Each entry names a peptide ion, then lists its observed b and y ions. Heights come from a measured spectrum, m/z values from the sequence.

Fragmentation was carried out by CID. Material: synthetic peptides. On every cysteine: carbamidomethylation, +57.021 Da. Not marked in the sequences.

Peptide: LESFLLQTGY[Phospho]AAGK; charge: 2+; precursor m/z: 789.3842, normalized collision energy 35
243.134 3 b2
275.171 6 y3
330.166 12 b3
346.208 13 y4
374.157 2 y7++
477.234 7 b4
551.271 3 y10++
589.238 17 y5
590.318 29 b5
624.805 9 y11++
646.260 55 y6
668.321 30 y12++
703.403 42 b6
732.842 6 y13++
747.307 79 y7
831.461 17 b7
875.366 24 y8
932.509 15 b8
988.450 100 y9
989.530 27 b9
1101.534 40 y10
1232.560 11 b10
1248.602 11 y11
1303.597 10 b11
1335.634 16 y12
1374.634 17 b12
1431.656 5 b13

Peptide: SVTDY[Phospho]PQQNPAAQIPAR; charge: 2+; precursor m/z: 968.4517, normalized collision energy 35
343.209 5 y3
456.293 3 y4
584.352 3 y5
646.212 5 b5
655.389 2 y6
767.364 3 y13++
823.478 8 y8
824.878 6 y14++
875.401 5 y15++
924.936 1 y16++
937.521 100 y9
999.382 2 b8
1065.580 1 y10
1113.425 4 b9
1281.515 1 b11
1290.691 8 y12
1352.552 1 b12
1480.610 2 b13
1593.694 4 b14

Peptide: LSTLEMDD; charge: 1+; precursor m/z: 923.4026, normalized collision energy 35
302.171 2 b3
380.112 6 y3
415.255 4 b4
509.155 24 y4
544.298 43 b5
622.239 11 y5
675.338 44 b6
723.287 20 y6
790.365 100 b7
810.319 8 y7

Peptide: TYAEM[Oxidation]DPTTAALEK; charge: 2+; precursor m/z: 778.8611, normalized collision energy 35
265.118 11 b2
276.155 14 y2
336.155 11 b3
389.239 33 y3
460.277 42 y4
465.198 13 b4
473.248 4 y9++
531.314 26 y5
546.766 15 y10++
611.287 6 y11++
612.233 11 b5
632.361 22 y6
646.806 89 y12++
727.260 41 b6
728.337 11 y13++
733.409 15 y7
824.313 5 b7
830.462 100 y8
925.361 9 b8
945.489 76 y9
1026.408 12 b9
1092.524 62 y10
1097.446 26 b10
1168.483 29 b11
1221.567 39 y11
1281.567 30 b12
1292.604 52 y12
1410.609 18 b13

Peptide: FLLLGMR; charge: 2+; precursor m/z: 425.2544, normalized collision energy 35
175.119 3 y1
261.160 48 b2
295.178 3 y5++
306.159 3 y2
351.720 2 y6++
363.181 34 y3
374.244 23 b3
476.265 30 y4
487.328 14 b4
544.349 2 b5
589.349 100 y5
675.390 1 b6
702.433 4 y6

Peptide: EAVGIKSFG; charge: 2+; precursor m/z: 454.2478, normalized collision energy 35
201.087 5 b2
223.108 3 y2
300.155 4 b3
310.140 2 y3
354.208 13 y7++
357.177 1 b4
416.732 3 b8++
438.235 100 y4
470.261 5 b5
551.319 5 y5
608.340 23 y6
707.409 8 y7

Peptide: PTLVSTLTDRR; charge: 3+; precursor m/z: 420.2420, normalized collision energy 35
166.114 11 y2++
175.119 2 y1
199.108 9 b2
312.192 2 b3
331.220 9 y2
411.260 3 b4
474.267 28 y8++
530.809 100 y9++
581.333 46 y10++
928.499 3 b9